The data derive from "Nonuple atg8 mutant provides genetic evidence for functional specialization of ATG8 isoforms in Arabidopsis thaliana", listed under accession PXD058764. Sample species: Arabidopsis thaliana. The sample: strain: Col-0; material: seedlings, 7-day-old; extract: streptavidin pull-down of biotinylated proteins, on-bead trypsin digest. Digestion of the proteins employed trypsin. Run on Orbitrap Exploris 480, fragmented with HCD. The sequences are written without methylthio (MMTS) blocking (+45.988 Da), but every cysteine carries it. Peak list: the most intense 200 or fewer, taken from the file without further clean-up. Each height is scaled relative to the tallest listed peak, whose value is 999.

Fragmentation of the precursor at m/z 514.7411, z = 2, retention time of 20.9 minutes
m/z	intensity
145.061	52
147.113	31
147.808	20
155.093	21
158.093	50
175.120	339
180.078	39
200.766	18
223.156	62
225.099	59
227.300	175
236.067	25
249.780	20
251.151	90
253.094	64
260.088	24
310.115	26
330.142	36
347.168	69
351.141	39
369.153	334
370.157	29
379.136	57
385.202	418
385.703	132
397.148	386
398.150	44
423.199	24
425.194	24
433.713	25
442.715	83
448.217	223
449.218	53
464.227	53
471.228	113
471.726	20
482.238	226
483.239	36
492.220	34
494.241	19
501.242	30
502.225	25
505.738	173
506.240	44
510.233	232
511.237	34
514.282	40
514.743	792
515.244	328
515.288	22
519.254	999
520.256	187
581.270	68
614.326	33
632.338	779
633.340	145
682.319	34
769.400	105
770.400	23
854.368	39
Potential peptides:
#1 SGDHLATGDR, probability 0.99
Modifications: none | Chemical formula: C40H65N15O17 | Monoisotopic mass: 1027.4683 Da | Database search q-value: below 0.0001
Explained peaks: [(145.061, "b2"), (158.093, "y1-17"), (175.120, "y1"), (223.156, "internal HL-28"), (225.099, "internal DH-28"), (251.151, "internal HL"), (253.094, "internal DH"), (260.088, "b3"), (310.115, "internal GDH"), (330.142, "y3-17"), (347.168, "y3"), (369.153, "a4"), (370.157, "a4 13C"), (379.136, "b4-18"), (385.202, "y7(2+)"), (385.703, "y7(2+) 13C"), (397.148, "b4"), (398.150, "b4 13C"), (423.199, "internal GDHL"), (433.713, "y8-18(2+)"), (442.715, "y8(2+)"), (448.217, "y4"), (449.218, "y4 13C"), (471.228, "y9(2+)"), (471.726, "y9(2+) 13C"), (482.238, "a5"), (483.239, "a5 13C"), (492.220, "b5-18"), (501.242, "y5-18"), (502.225, "y5-17"), (505.738, "precursor-18(2+)"), (506.240, "precursor-18(2+) 13C"), (510.233, "b5"), (511.237, "b5 13C"), (514.743, "precursor(2+)"), (515.244, "precursor(2+) 13C"), (519.254, "y5"), (520.256, "y5 13C"), (581.270, "b6"), (614.326, "y6-18"), (632.338, "y6"), (633.340, "y6 13C"), (682.319, "b7"), (769.400, "y7"), (770.400, "y7 13C"), (854.368, "b9")]